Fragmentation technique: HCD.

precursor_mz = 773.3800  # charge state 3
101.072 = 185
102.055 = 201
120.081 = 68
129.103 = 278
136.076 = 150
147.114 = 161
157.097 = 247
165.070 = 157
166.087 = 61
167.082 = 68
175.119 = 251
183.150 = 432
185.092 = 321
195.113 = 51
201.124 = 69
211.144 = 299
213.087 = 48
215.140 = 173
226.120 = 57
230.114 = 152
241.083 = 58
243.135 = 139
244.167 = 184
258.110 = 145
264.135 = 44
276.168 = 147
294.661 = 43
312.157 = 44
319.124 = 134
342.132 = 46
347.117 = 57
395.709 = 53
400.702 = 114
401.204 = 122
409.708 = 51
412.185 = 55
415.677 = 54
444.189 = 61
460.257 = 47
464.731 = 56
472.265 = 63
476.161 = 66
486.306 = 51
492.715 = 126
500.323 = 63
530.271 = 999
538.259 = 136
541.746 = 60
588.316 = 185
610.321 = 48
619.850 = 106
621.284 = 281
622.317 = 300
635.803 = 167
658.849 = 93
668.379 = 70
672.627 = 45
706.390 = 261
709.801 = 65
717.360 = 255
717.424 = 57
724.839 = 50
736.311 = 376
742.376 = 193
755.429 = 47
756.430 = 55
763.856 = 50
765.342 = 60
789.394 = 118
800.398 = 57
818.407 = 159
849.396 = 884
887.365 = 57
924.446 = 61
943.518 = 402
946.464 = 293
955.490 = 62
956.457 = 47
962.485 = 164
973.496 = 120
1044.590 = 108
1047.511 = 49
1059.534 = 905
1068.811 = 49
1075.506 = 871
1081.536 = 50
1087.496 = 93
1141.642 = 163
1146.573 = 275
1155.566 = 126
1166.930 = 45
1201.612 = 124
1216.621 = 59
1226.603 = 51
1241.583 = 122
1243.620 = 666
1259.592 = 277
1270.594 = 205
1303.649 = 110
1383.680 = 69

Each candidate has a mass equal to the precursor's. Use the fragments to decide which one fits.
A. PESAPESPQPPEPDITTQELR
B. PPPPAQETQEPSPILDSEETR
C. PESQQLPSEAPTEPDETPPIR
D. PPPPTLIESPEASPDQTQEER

The peptide is PPPPAQETQEPSPILDSEETR (B). A count of matched b and y ions gives 2 for A, 19 for B, 2 for C and 2 for D.

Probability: 0.99
Identified fragments: 101.07 is imm(Q), 102.06 is imm(E), 157.10 is PS-CO internal, 167.08 is PS-H2O internal, 175.12 is y1+, 183.15 is PI-CO internal, 185.09 is PS internal, 195.11 is b2+, 211.14 is PI internal, 230.11 is TQ internal, 258.11 is QE internal, 276.17 is y2+, 460.26 is b5+, 530.27 is y9++, 588.32 is b6+, 621.28 is y5+, 622.32 is y11++, 717.36 is b7+, 736.31 is y6+, 800.40 is b8-H2O+, 818.41 is b8+, 849.40 is y7+, 946.46 is b9+, 956.46 is y17-H2O++, 962.49 is y8+, 1047.51 is a10+, 1059.53 is y9+, 1075.51 is b10+, 1146.57 is y10+, 1226.60 is y11-NH3+, 1241.58 is b12-H2O+, 1243.62 is y11+, 1259.59 is b12+